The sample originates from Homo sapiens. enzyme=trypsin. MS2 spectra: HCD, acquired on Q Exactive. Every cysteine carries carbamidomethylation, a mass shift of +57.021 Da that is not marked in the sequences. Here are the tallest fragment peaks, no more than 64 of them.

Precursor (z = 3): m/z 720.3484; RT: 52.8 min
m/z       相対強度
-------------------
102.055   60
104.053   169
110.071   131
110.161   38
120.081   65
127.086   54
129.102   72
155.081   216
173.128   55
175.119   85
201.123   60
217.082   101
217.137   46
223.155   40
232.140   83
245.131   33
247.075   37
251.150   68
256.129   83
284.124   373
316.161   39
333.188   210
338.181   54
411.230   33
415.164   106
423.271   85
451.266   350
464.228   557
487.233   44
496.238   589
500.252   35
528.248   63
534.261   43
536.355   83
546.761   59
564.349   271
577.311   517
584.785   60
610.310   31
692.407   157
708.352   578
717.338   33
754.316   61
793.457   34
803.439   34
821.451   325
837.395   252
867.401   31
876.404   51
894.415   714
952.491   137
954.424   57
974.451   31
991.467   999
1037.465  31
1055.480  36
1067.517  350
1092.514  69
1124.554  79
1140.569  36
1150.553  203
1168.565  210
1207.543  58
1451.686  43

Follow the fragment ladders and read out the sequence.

The precursor appears at m/z 720.3484 with charge 3+; its neutral mass is 2158.023 Da.

Reading the y ions from the C-terminus, with water plus a proton (19.018) as the start:
y1 175.119: +156.101 = R
y2 232.140: +57.021 = G
y3 333.188: +101.048 = T
y4 464.228: +131.040 = M
y5 577.311: +113.083 = L/I
y6 708.352: +131.041 = M
y7 837.395: +129.043 = E
y8 894.415: +57.020 = G
y9 991.467: +97.052 = P
y10 1092.514: +101.047 = T
y11 1207.543: +115.029 = D
Difference between MH+ and the last y ion: 951.49 = a stretch that the mass alone does not identify

b series, N-terminal residue first, counted from a proton (1.007):
b2 201.123: +200.116 = a gap (could be L/I + S, or T + V, in either order)
b4 451.266: +250.143 = a gap (could be H + L/I, in either order)
b5 564.349: +113.083 = L/I
b6 692.407: +128.058 = Q
b7 821.451: +129.044 = E
b8 952.491: +131.040 = M
b9 1067.517: +115.026 = D
b10 1168.565: +101.048 = T
b? 1451.686: +283.121 = a gap (could be P + W, in either order)

Combined: <gap 200.116><gap 250.143>LQEMDTPGEMLMTGR. These steps give only the mass of each gap. Read L as L or I.

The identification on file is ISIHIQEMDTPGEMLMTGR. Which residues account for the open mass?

200.116: IS, 200.116 by calculation
250.143: IH, 250.143 by calculation
Total: 2158.022 Da calculated, 2158.023 Da from the precursor.

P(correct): 0.99
Annotated peaks:
175.119 y1
232.140 y2
333.188 y3
464.228 y4
577.311 y5
708.352 y6
837.395 y7
894.415 y8
991.467 y9
496.238 y9^2
1092.514 y10
546.761 y10^2
1207.543 y11
201.123 b2
451.266 b4
564.349 b5
692.407 b6
821.451 b7
411.230 b7^2
952.491 b8
1067.517 b9
534.261 b9^2
1168.565 b10
584.785 b10^2
1451.686 b13
316.161 y3-17
876.404 y8-18
974.451 y9-17
487.233 y9-18^2
803.439 b7-18
1150.553 b10-18
717.338 b13-18^2
173.128 a2
423.271 a4
536.355 a5
793.457 a7
1140.569 a10
127.086 internal PG-28
155.081 internal PG
217.082 internal DT
217.137 internal ML-28
223.155 internal IH-28
245.131 internal ML
247.075 internal MD
251.150 internal IH
256.129 internal TPG
284.124 internal PGE
338.181 internal SIH
415.164 internal PGEM
528.248 internal PGEML
102.055 E immonium
104.053 M immonium
110.071 H immonium